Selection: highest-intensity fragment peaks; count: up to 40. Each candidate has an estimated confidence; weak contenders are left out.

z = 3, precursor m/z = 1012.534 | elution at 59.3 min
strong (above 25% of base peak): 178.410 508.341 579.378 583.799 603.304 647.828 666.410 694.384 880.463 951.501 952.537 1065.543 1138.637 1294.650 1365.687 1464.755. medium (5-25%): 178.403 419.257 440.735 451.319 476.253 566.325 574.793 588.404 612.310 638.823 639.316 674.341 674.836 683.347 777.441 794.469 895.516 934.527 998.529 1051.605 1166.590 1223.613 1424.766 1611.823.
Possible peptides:
1. [+304.2071]-NFQWANTGAAVFGTQSVGTQSAGK[+304.2071] - very high, 99%
Modifications: a TMTpro tag on the N-terminus and a TMTpro tag on K24; Matched intensity: 67%; Bonds covered: 21 of 23; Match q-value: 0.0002; Taxon: Homo sapiens; Precursor neutral mass: 3034.580 Da; Stretches of unproven order: G13-Q15
Fragment assignments: b(1) at 419.257, y(1) at 451.319, y(2) at 508.341, b(2) at 566.325, y(3) at 579.378, y(4) at 666.410, b(3) at 694.384, y(5)-17 at 777.441, y(5) at 794.469, b(4) at 880.463, y(6) at 895.516, y(7)-18 at 934.527, b(5) at 951.501, y(7) at 952.537, y(8) at 1051.605, b(6) at 1065.543, y(9) at 1138.637, b(7) at 1166.590, b(8) at 1223.613, b(9) at 1294.650, b(10) at 1365.687, y(12) at 1424.766, b(11) at 1464.755, b(12) at 1611.823

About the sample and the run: Organism(s): Homo sapiens. The digesting enzyme was trypsin. Recorded with HCD fragmentation (instrument: Orbitrap Fusion Lumos).